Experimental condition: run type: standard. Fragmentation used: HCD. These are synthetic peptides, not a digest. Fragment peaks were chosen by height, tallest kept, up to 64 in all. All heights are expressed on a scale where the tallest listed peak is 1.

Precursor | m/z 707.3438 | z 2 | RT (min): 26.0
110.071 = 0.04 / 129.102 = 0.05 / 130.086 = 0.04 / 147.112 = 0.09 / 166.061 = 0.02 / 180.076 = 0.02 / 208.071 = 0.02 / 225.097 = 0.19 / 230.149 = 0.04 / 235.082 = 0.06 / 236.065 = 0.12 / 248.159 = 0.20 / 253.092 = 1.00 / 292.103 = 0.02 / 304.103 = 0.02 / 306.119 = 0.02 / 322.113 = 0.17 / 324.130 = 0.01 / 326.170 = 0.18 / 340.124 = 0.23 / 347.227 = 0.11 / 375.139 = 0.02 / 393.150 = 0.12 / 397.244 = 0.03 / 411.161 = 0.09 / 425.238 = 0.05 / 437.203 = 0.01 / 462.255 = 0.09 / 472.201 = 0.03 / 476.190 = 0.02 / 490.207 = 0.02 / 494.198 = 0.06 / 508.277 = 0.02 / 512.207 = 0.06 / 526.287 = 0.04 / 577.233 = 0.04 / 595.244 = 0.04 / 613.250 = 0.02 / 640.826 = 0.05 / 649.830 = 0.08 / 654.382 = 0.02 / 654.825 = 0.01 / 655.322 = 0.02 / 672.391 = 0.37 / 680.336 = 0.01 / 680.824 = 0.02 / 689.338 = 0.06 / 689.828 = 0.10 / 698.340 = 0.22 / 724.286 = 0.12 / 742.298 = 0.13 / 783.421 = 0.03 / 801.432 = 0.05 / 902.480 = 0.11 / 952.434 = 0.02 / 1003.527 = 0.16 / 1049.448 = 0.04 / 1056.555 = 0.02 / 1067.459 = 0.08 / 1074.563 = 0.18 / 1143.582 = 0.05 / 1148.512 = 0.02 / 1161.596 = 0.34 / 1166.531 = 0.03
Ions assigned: 147.112 y(1) +K | 248.159 y(2) +T | 347.227 y(3) +V | 462.255 y(4) +D | 672.391 y(6) +PL | 801.432 y(7) +E | 902.480 y(8) +T | 1003.527 y(9) +T | 1074.563 y(10) +A | 1161.596 y(11) +S | 649.830 y(12)^2 +H | 253.092 b(2) +DH | 340.124 b(3) +S | 411.161 b(4) +A | 512.207 b(5) +T | 613.250 b(6) +T | 742.298 b(7) +E | 952.434 b(9) +PL | 1067.459 b(10) +D | 1166.531 b(11) +V | 129.102 y(1)-18 | 130.086 y(1)-17 | 230.149 y(2)-18 | 654.382 y(6)-18 | 783.421 y(7)-18 | 1056.555 y(10)-18 | 1143.582 y(11)-18 | 640.826 y(12)-18^2 | 235.082 b(2)-18 | 322.113 b(3)-18 | 393.150 b(4)-18 | 494.198 b(5)-18 | 595.244 b(6)-18 | 724.286 b(7)-18 | 1049.448 b(10)-18 | 1148.512 b(11)-18 | 225.097 a(2) | 698.340 precursor-18^2 | 326.170 PLD internal | 425.238 PLDV internal | 526.287 PLDVT internal | 110.071 imm(H)
Peptide call: DHSATTEPLDVTK 0.99
Mass error: -3.7 ppm | Cleavages seen: 11 of 12 | Neutral mass: 1412.673 Da